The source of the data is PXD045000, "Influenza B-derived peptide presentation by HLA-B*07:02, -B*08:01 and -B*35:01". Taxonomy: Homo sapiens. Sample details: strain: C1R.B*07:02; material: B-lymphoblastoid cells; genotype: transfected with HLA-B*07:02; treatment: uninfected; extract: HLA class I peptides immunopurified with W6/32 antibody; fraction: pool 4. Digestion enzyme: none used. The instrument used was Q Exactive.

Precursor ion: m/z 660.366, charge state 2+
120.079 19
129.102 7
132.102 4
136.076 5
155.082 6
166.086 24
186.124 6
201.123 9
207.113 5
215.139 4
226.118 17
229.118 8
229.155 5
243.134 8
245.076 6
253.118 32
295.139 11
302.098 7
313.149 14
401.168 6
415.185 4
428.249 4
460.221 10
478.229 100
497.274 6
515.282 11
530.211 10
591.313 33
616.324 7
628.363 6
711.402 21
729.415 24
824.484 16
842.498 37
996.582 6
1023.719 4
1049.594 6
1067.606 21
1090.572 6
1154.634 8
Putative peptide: GKETVTILPGASF
Match confidence: 99%
Other contenders: none in contention
Share of listed intensity explained: 80% | Cleavages seen: 7 of 12 | Protein match: Succinyl-CoA:3-ketoacid coenzyme A transferase 1, mitochondrial (OXCT1, P55809) | Location: 367-379 | Species: Homo sapiens | Precursor neutral mass: 1318.717 Da | Residues whose order the peaks leave open: G1-K2, E3-V5, P9-A11
Annotated peaks:
120.079 19 imm F
129.102 7 unknown
132.102 4 unknown
136.076 5 unknown
155.082 6 int PG
166.086 24 y1
186.124 6 b2
201.123 9 int TV
207.113 5 unknown
215.139 4 int TI
226.118 17 int PGA
229.118 8 unknown
229.155 5 unknown
243.134 8 unknown
245.076 6 unknown
253.118 32 y2
295.139 11 unknown
302.098 7 unknown
313.149 14 int PGAS
401.168 6 unknown
415.185 4 unknown
428.249 4 unknown
460.221 10 y5-18
478.229 100 y5
497.274 6 b5-18
515.282 11 b5
530.211 10 unknown
591.313 33 y6
616.324 7 b6
628.363 6 unknown
711.402 21 b7-18
729.415 24 b7
824.484 16 b8-18
842.498 37 b8
996.582 6 unknown
1023.719 4 unknown
1049.594 6 b11-18
1067.606 21 b11
1090.572 6 unknown
1154.634 8 b12